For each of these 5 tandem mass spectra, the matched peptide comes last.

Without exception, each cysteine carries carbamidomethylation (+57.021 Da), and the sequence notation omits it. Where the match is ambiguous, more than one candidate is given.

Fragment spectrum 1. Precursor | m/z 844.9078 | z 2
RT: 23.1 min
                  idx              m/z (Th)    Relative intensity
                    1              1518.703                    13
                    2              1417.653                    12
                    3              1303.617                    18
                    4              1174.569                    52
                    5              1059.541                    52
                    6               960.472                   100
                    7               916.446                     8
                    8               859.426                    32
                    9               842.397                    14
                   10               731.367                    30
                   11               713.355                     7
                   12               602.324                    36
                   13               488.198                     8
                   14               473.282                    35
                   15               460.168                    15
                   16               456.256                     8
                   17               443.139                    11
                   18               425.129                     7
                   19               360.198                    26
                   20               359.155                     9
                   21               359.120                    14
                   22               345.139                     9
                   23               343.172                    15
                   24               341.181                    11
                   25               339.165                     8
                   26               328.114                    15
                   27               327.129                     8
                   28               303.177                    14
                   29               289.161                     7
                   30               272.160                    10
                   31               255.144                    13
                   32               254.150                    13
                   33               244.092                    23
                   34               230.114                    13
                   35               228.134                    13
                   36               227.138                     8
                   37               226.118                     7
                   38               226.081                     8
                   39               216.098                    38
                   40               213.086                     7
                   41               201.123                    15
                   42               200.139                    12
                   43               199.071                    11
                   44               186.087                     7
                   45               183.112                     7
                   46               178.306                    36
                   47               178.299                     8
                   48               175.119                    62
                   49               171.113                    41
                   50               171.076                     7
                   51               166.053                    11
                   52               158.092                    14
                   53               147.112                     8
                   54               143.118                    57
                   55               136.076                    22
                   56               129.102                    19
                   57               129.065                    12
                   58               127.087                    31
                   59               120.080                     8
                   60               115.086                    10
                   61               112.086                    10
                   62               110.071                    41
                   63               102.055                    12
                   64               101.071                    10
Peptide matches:
1) AVTNEDVTQEELGGAR, 99%
Peak assignments: y1 = 175.119; y3 = 303.177; y4 = 360.198; y5 = 473.282; y6 = 602.324; y7 = 731.367; y8 = 859.426; y9 = 960.472; y10 = 1059.541; y11 = 1174.569; y12 = 1303.617; y13 = 1417.653; y14 = 1518.703; b2 = 171.113; b3 = 272.160; y1-NH3 = 158.092; y4-NH3 = 343.172; y5-NH3 = 456.256; y7-H2O = 713.355; y8-NH3 = 842.397; b3-H2O = 254.150; a2 = 143.118; internal GA = 129.065; internal VT-H2O = 183.112; internal GGA = 186.087; internal VT = 201.123; internal TN = 216.098; internal NE-H2O = 226.081; internal LGG = 228.134; internal TQ = 230.114; internal NE = 244.092; internal TNE-H2O = 327.129; internal TNE = 345.139; internal NED = 359.120; internal TQE = 359.155; internal TNED = 460.168; internal TQEE = 488.198; immonium Q = 101.071; immonium E = 102.055; immonium R-NH3 = 112.086

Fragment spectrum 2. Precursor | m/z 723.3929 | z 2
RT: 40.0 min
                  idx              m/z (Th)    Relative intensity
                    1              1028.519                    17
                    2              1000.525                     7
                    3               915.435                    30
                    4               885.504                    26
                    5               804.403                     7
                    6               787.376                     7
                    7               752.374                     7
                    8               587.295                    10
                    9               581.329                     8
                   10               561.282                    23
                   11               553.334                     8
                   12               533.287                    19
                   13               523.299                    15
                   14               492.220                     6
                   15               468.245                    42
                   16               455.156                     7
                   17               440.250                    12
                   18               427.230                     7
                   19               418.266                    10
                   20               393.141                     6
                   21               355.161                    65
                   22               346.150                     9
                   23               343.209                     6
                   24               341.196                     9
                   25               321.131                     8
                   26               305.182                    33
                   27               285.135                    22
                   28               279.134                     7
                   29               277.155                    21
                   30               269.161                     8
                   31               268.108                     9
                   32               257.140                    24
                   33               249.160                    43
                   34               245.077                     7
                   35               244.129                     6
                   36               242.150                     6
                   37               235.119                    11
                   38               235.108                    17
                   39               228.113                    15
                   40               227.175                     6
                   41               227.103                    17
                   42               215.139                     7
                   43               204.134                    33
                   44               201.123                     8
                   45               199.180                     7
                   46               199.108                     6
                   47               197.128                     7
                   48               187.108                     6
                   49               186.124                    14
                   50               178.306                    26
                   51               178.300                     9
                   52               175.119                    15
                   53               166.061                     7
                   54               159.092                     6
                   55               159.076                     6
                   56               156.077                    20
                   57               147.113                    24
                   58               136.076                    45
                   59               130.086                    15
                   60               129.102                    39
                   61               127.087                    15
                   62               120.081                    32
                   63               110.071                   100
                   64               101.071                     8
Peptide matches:
1) YLFHPEQLITGK, 99%
Peak assignments: y1 = 147.113; y2 = 204.134; y3 = 305.182; y4 = 418.266; y8 = 885.504; b2 = 277.155; b4 = 561.282; b6 = 787.376; b7 = 915.435; b8 = 1028.519; y1-H2O = 129.102; y1-NH3 = 130.086; y2-H2O = 186.124; y2-NH3 = 187.108; a2 = 249.160; a4 = 533.287; a8 = 1000.525; internal TG = 159.076; internal IT-H2O = 197.128; internal PE-CO = 199.108; internal LI-CO = 199.180; internal IT = 215.139; internal PE = 227.103; internal LI = 227.175; internal HP = 235.119; internal QL = 242.150; internal FH-CO = 257.140; internal FH = 285.135; internal PEQ = 355.161; internal PEQL = 468.245; internal HPEQ = 492.220; internal PEQLI = 581.329; immonium Q = 101.071; immonium H = 110.071; immonium F = 120.081; immonium Y = 136.076

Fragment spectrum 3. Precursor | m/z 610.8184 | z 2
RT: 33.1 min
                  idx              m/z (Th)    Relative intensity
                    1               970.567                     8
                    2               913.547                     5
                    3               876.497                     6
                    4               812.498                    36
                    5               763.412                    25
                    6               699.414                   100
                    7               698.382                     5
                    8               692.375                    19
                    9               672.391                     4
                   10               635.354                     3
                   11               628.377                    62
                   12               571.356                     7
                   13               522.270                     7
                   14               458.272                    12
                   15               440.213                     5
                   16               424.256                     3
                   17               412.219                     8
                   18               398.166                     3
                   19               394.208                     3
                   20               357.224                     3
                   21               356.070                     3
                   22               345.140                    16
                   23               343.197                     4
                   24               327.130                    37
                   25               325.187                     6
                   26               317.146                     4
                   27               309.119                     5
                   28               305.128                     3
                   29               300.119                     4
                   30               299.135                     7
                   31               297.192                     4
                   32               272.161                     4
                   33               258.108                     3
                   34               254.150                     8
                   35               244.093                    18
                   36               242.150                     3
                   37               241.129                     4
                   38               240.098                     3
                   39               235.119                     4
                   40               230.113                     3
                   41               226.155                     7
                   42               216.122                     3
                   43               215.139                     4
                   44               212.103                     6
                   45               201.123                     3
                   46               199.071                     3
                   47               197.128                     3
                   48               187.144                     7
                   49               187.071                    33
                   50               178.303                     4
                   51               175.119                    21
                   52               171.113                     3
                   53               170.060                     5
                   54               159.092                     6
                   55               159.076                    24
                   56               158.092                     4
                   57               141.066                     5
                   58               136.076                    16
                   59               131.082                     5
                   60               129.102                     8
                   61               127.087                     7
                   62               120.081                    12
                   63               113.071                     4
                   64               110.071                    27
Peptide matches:
1) DAGTIAGLTVM(ox)R, 99%
Peak assignments: y1 = 175.119; y4 = 522.270; y5 = 635.354; y6 = 692.375; y7 = 763.412; y8 = 876.497; b2 = 187.071; b3 = 244.093; b4 = 345.140; y1-NH3 = 158.092; y2-NH3 = 305.128; y3-CH4SO = 357.224; y4-CH4SO = 458.272; y5-CH4SO = 571.356; y6-CH4SO = 628.377; y7-CH4SO = 699.414; y8-CH4SO = 812.498; y9-CH4SO = 913.547; y10-CH4SO = 970.567; b4-H2O = 327.130; b5-H2O = 440.213; a2 = 159.076; a4 = 317.146; internal AGT-H2O = 212.103; internal AGT = 230.113; internal IAG = 242.150; internal GTI-H2O = 254.150; internal GTI = 272.161; internal AGTI = 343.197

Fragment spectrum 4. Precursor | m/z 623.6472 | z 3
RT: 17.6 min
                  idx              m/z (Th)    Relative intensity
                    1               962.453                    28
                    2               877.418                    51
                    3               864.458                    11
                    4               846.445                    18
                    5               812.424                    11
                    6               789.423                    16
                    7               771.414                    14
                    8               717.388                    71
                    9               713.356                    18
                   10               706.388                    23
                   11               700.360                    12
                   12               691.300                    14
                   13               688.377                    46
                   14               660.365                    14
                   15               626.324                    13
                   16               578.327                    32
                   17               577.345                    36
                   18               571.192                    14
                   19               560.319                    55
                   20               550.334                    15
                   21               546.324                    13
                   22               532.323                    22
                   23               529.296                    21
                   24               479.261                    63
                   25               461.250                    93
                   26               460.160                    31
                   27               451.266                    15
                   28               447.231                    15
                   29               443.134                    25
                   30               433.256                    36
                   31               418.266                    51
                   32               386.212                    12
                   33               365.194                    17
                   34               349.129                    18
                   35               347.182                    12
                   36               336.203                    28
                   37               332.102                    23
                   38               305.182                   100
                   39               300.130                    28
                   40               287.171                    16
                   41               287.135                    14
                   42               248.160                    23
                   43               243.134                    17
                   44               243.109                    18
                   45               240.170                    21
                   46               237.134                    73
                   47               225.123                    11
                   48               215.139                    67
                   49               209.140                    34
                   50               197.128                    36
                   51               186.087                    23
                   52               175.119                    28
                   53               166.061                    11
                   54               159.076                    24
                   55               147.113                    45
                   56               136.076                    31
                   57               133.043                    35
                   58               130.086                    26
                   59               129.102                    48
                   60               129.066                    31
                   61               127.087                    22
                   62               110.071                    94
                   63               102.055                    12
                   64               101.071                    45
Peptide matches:
1) EIVHVQTGQCGNQIGTK, 99%
Peak assignments: y1 = 147.113; y2 = 248.160; y3 = 305.182; y4 = 418.266; y5 = 546.324; y6 = 660.365; y7 = 717.388; y8 = 877.418; b2 = 243.134; b4 = 479.261; b5 = 578.327; b6 = 706.388; b8 = 864.458; y1-H2O = 129.102; y1-NH3 = 130.086; y3-H2O = 287.171; y5-NH3 = 529.296; y7-NH3 = 700.360; b2-H2O = 225.123; b4-H2O = 461.250; b5-H2O = 560.319; b6-H2O = 688.377; b7-H2O = 789.423; b8-H2O = 846.445; a1 = 102.055; a2 = 215.139; a4 = 451.266; a5 = 550.334; internal TG = 159.076; internal GQ = 186.087; internal VH-CO = 209.140; internal VH = 237.134; internal NQ = 243.109; internal QTG = 287.135; internal GNQ = 300.130; internal CGN = 332.102; internal VHV = 336.203; internal HVQ = 365.194; internal QCGN = 460.160; immonium Q = 101.071; immonium H = 110.071; immonium C(cam) = 133.043

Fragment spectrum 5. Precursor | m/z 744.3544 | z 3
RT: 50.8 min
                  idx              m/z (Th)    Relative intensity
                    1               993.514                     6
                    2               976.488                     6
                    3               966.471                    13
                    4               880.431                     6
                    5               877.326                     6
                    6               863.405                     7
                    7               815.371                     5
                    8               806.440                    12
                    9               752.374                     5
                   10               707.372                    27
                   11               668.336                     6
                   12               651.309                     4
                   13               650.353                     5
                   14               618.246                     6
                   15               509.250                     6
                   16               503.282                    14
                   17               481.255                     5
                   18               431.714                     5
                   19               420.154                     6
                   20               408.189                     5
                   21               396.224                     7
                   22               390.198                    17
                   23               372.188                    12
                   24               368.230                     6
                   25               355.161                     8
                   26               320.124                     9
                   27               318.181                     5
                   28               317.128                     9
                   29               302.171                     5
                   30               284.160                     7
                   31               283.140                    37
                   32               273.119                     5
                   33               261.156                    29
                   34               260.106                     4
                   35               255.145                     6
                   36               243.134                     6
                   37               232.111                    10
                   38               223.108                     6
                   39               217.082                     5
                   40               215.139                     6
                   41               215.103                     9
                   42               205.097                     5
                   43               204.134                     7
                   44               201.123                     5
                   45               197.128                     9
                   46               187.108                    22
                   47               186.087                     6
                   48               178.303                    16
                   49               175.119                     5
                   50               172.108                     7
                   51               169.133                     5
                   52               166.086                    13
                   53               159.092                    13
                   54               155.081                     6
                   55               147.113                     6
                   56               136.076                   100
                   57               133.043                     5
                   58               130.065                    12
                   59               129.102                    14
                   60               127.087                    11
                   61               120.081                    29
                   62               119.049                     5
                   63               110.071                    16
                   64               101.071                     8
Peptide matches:
1) SSYPGQITGNM(ox)ICVGFLEGGK, 85%
Peak assignments: y1 = 147.113; y2 = 204.134; y3 = 261.156; y4 = 390.198; y5 = 503.282; y6 = 650.353; y7 = 707.372; y8 = 806.440; y9 = 966.471; y1-H2O = 129.102; y2-NH3 = 187.108; y4-H2O = 372.188; b3-H2O = 320.124; internal PG-CO = 127.087; internal PG = 155.081; internal GQ = 186.087; internal IT-H2O = 197.128; internal GF = 205.097; internal IT = 215.139; internal CV-CO = 232.111; internal LE = 243.134; internal CV = 260.106; internal TGN = 273.119; internal PGQ = 283.140; internal CVG = 317.128; internal GFL = 318.181; internal PGQI = 396.224; internal TGNM(ox) = 420.154; immonium Q = 101.071; immonium F = 120.081; immonium C(cam) = 133.043; immonium Y = 136.076

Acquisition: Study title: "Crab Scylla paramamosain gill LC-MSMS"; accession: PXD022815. The biological source of the sample is Scylla paramamosain. Digestion of the proteins employed trypsin. Instrument = Orbitrap Fusion Lumos; fragmentation = HCD.